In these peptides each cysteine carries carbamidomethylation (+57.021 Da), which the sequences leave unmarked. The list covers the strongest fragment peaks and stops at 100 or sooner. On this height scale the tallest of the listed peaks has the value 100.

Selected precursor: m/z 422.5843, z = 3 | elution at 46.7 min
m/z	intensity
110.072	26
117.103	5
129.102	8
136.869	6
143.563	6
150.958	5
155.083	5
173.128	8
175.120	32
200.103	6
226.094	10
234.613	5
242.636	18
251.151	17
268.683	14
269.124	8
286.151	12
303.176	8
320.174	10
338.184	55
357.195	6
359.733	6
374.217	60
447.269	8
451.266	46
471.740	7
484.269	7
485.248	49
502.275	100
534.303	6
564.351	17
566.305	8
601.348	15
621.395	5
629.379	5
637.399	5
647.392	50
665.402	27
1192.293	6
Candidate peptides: {"SLHLITVQAQR": "99%"}
Modifications: none; Elemental formula: C55H96N18O16; Bonds covered: 8 of 10; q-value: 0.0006; Protein match: Nebulin isoform X1 (NEB, A0ABM5F1Q5); Species: Pogona vitticeps; Observed mass: 1264.731 Da; Stretches of unproven order: S1-H3
Peak identities:
110.072: H immonium
173.128: a2
175.120: y1
200.103: internal QA
251.151: internal LH
286.151: y2-17
303.176: y2
320.174: b3-18
338.184: b3
357.195: y3-17
374.217: y3
451.266: b4
485.248: y4-17
502.275: y4
564.351: b5
601.348: y5
647.392: b6-18
665.402: b6

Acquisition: The study covers Anolis carolinensis and Pogona vitticeps. Conditions of this sample: material: back skin. The proteins underwent trypsin digestion. The instrument was Orbitrap Exploris 480, and the fragmentation method was HCD.